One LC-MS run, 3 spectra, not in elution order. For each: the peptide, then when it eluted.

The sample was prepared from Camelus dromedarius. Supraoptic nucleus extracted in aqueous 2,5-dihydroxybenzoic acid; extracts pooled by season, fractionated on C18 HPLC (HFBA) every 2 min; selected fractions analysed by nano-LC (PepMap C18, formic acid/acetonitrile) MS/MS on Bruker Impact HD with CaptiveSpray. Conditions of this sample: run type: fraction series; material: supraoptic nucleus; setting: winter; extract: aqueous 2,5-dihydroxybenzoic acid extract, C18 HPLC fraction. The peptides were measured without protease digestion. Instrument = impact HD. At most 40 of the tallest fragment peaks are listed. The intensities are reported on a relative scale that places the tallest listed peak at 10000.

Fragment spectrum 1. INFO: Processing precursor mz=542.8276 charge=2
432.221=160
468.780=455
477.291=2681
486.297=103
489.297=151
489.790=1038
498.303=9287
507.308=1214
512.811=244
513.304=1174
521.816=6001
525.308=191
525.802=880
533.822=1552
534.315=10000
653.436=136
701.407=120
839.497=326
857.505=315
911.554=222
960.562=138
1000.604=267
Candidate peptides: {"ARRIRGERA": "99%"}
Ion assignments: 432.221 (y_4) | 489.297 (b_8-H2O^2) | 489.790 (b_8-NH3^2) | 498.303 (b_8^2) | 507.308 (y_8^2) | 533.822 (precursor-H2O^2) | 534.315 (precursor-NH3^2) | 653.436 (b_5) | 701.407 (y_6) | 839.497 (b_7) | 857.505 (y_7)
Elution time: 10.4 minutes

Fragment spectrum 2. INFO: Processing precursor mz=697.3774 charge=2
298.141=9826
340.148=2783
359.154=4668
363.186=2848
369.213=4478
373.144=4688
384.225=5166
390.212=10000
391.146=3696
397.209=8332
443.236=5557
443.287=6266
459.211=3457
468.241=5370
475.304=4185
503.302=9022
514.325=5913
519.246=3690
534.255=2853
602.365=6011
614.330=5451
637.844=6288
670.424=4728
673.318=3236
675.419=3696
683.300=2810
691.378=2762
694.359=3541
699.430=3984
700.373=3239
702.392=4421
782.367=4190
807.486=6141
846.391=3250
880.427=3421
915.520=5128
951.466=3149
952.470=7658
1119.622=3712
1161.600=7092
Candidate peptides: {"ISEEQHRAPLIT": "99%"}
Ion assignments: 443.287 (y_4) | 459.211 (b_4) | 514.325 (y_5) | 637.844 (b_11^2) | 670.424 (y_6) | 807.486 (y_7) | 880.427 (b_7) | 951.466 (b_8) | 1161.600 (b_10)
Elution time: 28.2 minutes

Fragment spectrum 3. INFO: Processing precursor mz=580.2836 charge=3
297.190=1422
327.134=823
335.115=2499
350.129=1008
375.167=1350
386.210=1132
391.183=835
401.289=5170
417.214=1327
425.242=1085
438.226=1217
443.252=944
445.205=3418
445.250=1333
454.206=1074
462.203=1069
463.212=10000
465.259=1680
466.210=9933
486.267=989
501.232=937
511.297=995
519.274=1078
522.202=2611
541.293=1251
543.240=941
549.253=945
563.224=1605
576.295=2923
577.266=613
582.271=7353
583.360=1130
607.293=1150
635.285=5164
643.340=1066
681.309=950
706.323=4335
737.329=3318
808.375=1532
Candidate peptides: {"PYNM(+15.99)LAPKATSGTKED": "99%"}
Ion assignments: 297.190 (internal-APK) | 375.167 (b_3) | 391.183 (y_3) | 522.202 (b_4) | 549.253 (y_5) | 607.293 (a_5) | 635.285 (b_5) | 706.323 (b_6) | 737.329 (y_7) | 808.375 (y_8)
Elution time: 24.1 minutes